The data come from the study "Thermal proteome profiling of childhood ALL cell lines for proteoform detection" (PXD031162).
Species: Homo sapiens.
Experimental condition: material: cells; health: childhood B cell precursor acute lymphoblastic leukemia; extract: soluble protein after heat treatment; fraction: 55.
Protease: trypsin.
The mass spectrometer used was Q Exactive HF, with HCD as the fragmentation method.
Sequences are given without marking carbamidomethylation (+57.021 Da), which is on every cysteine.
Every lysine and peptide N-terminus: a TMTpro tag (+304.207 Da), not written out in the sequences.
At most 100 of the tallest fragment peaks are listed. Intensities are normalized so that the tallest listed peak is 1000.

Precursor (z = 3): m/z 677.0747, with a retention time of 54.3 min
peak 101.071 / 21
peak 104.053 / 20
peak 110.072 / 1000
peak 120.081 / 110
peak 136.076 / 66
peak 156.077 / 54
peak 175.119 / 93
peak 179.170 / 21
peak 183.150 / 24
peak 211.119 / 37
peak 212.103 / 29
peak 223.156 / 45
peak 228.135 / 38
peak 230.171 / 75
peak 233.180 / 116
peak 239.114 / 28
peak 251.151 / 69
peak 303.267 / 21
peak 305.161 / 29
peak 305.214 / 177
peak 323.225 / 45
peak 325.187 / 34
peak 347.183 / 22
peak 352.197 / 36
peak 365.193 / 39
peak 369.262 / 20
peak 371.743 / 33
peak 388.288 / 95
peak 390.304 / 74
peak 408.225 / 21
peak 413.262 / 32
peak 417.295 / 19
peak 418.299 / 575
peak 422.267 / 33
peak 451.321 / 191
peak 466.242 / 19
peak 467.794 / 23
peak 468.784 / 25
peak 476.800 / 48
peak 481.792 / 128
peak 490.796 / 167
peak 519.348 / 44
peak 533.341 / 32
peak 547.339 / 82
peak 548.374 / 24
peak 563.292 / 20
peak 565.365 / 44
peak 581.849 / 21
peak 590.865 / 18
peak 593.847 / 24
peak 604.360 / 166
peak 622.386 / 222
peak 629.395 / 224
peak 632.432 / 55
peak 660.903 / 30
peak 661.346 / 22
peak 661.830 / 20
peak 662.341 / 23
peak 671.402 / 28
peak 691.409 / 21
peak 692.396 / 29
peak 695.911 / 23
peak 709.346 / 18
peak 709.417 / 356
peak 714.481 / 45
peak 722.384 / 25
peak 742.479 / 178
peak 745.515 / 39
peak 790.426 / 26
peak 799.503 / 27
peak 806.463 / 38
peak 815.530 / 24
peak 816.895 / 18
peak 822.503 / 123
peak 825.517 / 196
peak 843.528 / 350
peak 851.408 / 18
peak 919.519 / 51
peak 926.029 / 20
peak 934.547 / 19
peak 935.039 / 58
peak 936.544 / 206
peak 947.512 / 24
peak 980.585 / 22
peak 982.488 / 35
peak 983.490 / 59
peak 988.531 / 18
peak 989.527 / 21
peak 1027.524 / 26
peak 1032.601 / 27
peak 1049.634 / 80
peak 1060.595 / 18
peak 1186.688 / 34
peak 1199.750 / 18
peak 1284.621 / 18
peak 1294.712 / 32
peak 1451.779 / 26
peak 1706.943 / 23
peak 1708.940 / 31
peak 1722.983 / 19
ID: LPNLTHLNLSGNK
ID confidence: very strong, 99%
Calculated monoisotopic mass: 2028.1977 Da; Matched intensity: 73%; Bonds covered: 11 of 12; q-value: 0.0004; Protein's organism: Homo sapiens; Neutral mass: 2028.202 Da; Residues the ladder does not order: P2-N3
Peak labels: {"110.072": "Imm-H", "211.119": "internal-TH-CO", "212.103": "internal-PN", "223.156": "internal-HL-CO", "228.135": "internal-NL", "239.114": "internal-TH", "251.151": "internal-HL", "305.214": "tag ion", "325.187": "internal-PNL", "352.197": "internal-LTH", "365.193": "internal-HLN", "390.304": "a1", "418.299": "b1", "451.321": "y1", "466.242": "internal-NLTH", "481.792": "b6-H2O(2+)", "490.796": "b6(2+)", "547.339": "b7(2+)", "563.292": "internal-PNLTH", "565.365": "y2", "593.847": "y8(2+)", "604.360": "b8(2+)", "622.386": "y3", "629.395": "b3", "660.903": "b9(2+)", "671.402": "p-NH3(3+)", "691.409": "y4-H2O", "692.396": "y4-NH3", "695.911": "b10-NH3(2+)", "709.417": "y4", "714.481": "a4", "742.479": "b4", "806.463": "y12(2+)", "815.530": "a5", "822.503": "y5", "825.517": "b5-H2O", "843.528": "b5", "919.519": "y6-NH3", "936.544": "y6", "980.585": "b6", "1032.601": "y7-NH3", "1049.634": "y7", "1186.688": "y8"}